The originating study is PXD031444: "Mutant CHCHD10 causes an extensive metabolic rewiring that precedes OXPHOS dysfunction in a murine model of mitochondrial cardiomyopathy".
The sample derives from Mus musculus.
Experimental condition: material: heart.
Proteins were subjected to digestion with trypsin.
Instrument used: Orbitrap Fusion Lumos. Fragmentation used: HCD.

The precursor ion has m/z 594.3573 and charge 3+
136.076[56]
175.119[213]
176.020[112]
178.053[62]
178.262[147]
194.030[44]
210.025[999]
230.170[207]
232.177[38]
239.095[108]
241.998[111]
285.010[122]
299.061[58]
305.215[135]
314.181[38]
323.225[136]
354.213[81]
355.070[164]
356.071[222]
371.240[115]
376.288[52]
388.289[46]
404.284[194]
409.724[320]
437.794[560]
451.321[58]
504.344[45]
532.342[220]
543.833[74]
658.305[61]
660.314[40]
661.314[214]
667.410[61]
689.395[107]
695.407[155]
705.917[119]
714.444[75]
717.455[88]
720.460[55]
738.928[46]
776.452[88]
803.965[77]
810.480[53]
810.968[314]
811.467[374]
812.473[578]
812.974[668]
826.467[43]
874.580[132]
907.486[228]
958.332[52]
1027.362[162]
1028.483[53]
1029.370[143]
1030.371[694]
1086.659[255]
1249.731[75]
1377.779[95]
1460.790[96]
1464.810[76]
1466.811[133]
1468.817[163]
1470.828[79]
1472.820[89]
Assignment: [+304.2071]-VQYPDAK[+304.2071]PVR - 0.99
Modified residues: a TMTpro tag on the N-terminus and a TMTpro tag on K7
Calculated mass: 1780.0492 Da
Share of listed intensity explained: 28%
Cleavages seen: 6 of 9
Protein match: E3 ubiquitin-protein ligase ARIH1 (Arih1, Q9Z1K5)
Protein positions: 285-294
Organism: Mus musculus
Annotated peaks: 437.794 = y5++, 1086.659 = y7, 907.486 = b5, 532.342 = b2, 175.119 = y1, 404.284 = b1, 695.407 = b3, 305.215 = whole tag, 874.580 = y5, 705.917 = b7++, 371.240 = y3, 689.395 = y9++, 1377.779 = y9, 354.213 = y3-NH3, 1249.731 = y8, 543.833 = y7++, 667.410 = a3, 136.076 = imm. Y, 376.288 = a1, 504.344 = a2